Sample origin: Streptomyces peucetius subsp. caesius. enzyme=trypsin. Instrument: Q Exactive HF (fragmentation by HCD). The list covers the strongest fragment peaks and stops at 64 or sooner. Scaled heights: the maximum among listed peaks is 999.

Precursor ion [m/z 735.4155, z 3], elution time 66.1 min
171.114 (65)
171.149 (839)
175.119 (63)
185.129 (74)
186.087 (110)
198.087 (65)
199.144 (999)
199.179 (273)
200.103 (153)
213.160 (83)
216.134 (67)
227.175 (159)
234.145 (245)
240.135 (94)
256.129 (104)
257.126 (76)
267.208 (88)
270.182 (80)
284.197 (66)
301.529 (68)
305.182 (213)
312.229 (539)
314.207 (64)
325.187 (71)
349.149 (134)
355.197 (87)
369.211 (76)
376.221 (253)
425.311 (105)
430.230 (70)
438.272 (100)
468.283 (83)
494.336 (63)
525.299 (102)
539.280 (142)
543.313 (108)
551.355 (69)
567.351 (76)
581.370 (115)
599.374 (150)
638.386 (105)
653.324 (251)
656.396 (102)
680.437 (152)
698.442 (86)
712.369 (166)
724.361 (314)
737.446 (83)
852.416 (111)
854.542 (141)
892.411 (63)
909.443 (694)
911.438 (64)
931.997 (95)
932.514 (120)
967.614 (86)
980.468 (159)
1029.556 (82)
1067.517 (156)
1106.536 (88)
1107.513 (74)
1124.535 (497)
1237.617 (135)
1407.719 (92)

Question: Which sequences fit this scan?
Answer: VVLISSVVGLLGSAGQANYAASK [99%]

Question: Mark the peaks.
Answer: 199.144 b2 | 171.149 a2 | 909.443 y9 | 312.229 b3 | 1124.535 y12 | 724.361 y7 | 199.179 int LI-CO | 376.221 y4 | 653.324 y6 | 234.145 y2 | 305.182 y3 | 227.175 int LI | 980.468 y10 | 1067.517 y11 | 200.103 int QA | 680.437 b7-H2O | 599.374 b6 | 539.280 y5 | 854.542 b9 | 1237.617 y13 | 349.149 int ANY | 581.370 b6-H2O | 852.416 y8 | 186.087 int GQ | 425.311 b4 | 1407.719 y15 | 1106.536 y12-H2O | 698.442 b7 | 967.614 b10 | 213.160 int VL | 270.182 int VGL | 257.126 int AGQ | 1107.513 y12-NH3 | 216.134 y2-H2O | 284.197 int GLL | 171.114 int GL | 314.207 int LIS | 494.336 b5-H2O | 892.411 y9-NH3

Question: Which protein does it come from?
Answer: 3-oxoacyl-[acyl-carrier-protein] reductase (fabG, A0ABY6I601), residues 127 to 149.

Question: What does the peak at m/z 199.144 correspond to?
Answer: The signal at m/z 199.144 corresponds to b2, namely the first 2 residues (VV), charge 1+.

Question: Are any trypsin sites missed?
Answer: Count: 0.